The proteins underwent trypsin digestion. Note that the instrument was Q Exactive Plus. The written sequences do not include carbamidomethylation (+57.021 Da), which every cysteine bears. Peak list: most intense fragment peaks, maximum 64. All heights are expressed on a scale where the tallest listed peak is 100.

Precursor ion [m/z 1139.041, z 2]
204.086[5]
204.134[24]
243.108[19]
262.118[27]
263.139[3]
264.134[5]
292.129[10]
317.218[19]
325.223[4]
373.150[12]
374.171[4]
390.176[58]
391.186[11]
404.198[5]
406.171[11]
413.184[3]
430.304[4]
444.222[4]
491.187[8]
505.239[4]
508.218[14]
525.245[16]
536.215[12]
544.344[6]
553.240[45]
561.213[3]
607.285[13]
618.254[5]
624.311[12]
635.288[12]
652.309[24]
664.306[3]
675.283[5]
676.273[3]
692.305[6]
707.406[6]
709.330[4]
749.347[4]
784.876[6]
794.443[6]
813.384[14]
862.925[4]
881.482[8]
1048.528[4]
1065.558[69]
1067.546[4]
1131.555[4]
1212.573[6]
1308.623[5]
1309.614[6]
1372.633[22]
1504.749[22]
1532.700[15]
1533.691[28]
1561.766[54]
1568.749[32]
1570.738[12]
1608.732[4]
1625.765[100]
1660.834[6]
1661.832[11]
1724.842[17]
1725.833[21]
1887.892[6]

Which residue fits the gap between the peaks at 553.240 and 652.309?
Gap of 99.069 observed, consistent with residue mass 99.068 for valine (V).

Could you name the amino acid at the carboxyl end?
Residue: lysine (K).

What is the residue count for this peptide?
Peptide length = 20 residues.

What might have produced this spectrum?
FNQYVGPVCM[Oxidation]PSSSYNLLGK
Probability: 99%

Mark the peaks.
204.134 y2
243.108 int. NQ
262.118 b2
263.139 int. YV
264.134 int. QY-CO
292.129 int. QY
317.218 y3
373.150 b3-NH3
390.176 b3
406.171 int. NQY
430.304 y4
505.239 int. NQYV
525.245 a4
536.215 b4-NH3
544.344 y5
553.240 b4
624.311 a5
635.288 b5-NH3
652.309 b5
692.305 b6-NH3
707.406 y6
709.330 b6
784.876 y14^2
794.443 y7
813.384 y15^2
862.925 y16^2
881.482 y8
1048.528 y10-NH3
1065.558 y10
1212.573 y11
1308.623 y12-CH4SO
1372.633 y12
1504.749 y14-CH4SO
1561.766 y15-CH4SO
1568.749 y14
1608.732 y15-NH3
1625.765 y15
1660.834 y16-CH4SO
1661.832 y16-CH4SO isotope
1724.842 y16
1725.833 y16 isotope
1887.892 y17

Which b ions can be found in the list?
b2, b3, b4, b5 and b6.

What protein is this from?
Peptidase S1 domain-containing protein (NEZAVI_LOCUS10082, A0A9P0HFB8), residues 418 to 437.